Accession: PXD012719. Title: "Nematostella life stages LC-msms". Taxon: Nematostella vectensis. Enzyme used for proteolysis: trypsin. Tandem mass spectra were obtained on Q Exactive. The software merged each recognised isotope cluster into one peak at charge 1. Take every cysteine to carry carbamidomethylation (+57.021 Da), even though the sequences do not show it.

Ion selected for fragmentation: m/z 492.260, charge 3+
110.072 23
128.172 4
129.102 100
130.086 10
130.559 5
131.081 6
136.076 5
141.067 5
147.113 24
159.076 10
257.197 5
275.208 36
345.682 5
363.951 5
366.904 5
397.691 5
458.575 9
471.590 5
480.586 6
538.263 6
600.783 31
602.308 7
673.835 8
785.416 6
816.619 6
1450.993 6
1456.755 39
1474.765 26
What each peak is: 147.113 y1 +K, 275.208 y2 +K, 345.682 y5++ +HYD, 538.263 y9++, 602.308 y10++ +K, 458.575 y12+++ +GL, 159.076 b2 +TG, 785.416 b8, 600.783 b11++ +HYD, 129.102 y1-H2O, 130.086 y1-NH3, 257.197 y2-H2O, 141.067 b2-H2O, 131.081 a2, 1474.765 precursor, 110.072 immonium H, 136.076 immonium Y
Match: TGLKNGVDHYDKK
Conf.: firm
Chemical formula: C64H103N19O21 | Calculated monoisotopic mass: 1473.7576 Da | Intensity explained: 77% | Bond coverage: 7 of 12 | Stretches of unproven order: N5-D8, H9-D11